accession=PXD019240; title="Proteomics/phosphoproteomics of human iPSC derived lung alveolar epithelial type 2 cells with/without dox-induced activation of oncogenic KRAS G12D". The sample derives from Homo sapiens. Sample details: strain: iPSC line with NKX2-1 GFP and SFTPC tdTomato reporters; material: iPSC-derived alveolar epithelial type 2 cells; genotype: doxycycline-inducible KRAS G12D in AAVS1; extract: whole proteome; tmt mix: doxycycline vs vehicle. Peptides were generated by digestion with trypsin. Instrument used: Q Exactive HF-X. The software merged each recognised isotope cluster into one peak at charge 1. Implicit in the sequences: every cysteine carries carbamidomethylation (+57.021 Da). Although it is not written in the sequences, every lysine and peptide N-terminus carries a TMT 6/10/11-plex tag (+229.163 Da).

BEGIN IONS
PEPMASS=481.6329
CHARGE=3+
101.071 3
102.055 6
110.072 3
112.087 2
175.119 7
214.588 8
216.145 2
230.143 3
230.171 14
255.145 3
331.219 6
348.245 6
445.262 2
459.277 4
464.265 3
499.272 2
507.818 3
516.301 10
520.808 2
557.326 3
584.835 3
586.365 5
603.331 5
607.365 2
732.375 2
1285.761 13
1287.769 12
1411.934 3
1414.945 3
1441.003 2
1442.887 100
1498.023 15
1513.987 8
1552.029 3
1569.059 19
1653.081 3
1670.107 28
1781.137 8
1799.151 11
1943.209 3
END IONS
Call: AQGAVTGKPR - 90%
Mods: only the fixed ones
Elemental formula: C57[13C]8H113N17[15N]2O17
Calculated mass: 1441.8771 Da
Precursor mass error: -0.2 ppm
Explained intensity: 41%
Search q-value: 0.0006
Matched peaks: 101.071 immonium Q | 112.087 immonium R-NH3 | 175.119 y(1)+ | 230.171 whole tag | 255.145 y(2)-NH3+ | 507.818 y(8)++ | 557.326 b(4)+ | 586.365 b(8)++ | 1442.887 precursor+